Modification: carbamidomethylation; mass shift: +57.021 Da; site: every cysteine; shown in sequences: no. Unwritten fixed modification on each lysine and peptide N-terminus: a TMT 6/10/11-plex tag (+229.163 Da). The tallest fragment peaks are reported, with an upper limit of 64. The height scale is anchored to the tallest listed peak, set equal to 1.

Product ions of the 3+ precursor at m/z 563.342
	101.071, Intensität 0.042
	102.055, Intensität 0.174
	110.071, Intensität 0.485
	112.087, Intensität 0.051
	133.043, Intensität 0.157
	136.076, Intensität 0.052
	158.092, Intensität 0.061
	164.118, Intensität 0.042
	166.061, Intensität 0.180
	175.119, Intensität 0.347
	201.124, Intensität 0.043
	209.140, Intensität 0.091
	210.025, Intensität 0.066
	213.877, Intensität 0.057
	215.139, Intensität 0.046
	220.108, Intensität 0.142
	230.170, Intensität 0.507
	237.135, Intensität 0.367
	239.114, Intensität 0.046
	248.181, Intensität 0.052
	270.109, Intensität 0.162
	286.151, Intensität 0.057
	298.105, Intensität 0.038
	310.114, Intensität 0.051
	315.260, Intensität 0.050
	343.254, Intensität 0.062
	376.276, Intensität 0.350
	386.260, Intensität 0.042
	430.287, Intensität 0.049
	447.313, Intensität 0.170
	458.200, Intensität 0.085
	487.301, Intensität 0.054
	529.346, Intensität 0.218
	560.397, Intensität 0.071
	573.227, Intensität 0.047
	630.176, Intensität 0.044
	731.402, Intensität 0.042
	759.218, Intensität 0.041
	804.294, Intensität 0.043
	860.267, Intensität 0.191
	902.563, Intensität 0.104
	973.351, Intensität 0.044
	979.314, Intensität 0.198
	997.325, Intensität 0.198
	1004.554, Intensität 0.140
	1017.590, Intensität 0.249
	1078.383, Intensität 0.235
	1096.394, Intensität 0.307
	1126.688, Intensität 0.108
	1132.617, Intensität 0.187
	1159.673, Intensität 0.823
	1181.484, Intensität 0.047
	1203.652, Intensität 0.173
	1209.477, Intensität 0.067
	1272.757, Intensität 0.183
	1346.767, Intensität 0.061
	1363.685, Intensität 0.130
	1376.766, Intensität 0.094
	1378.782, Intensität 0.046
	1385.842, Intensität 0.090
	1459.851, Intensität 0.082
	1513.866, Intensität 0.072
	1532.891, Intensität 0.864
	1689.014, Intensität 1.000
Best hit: LQKESDILQR (very high, 99%)
Mods: only the fixed ones
Elemental formula: C68[13C]8H132N18[15N]2O22
Theoretical neutral mass: 1687.0034 Da
Matched intensity: 26%
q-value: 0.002
Source protein: Peripheral plasma membrane protein CASK (CASK, O14936)
Protein's organism: Homo sapiens
Order not shown by the fragments: Q2-E4, S5-D6
Assigned peaks: 175.119 y1, 529.346 y4, 731.402 y6, 343.254 b1, 1159.673 b6, 1272.757 b7, 1385.842 b8, 158.092 y1-NH3, 286.151 y2-NH3, 315.260 a1, 101.071 immonium Q, 102.055 immonium E, 112.087 immonium R-NH3, 230.170 whole tag

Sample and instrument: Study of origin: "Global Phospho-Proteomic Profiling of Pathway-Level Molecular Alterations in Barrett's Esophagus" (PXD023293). Species sampled: Homo sapiens. Experimental condition: material: esophageal biopsy; multiplexed: Barrett's esophagus, paired adjacent normal and non-Barrett's control biopsies. Protein cleavage by trypsin. The spectra were recorded on Q Exactive HF-X. The software merged each recognised isotope cluster into one peak at charge 1.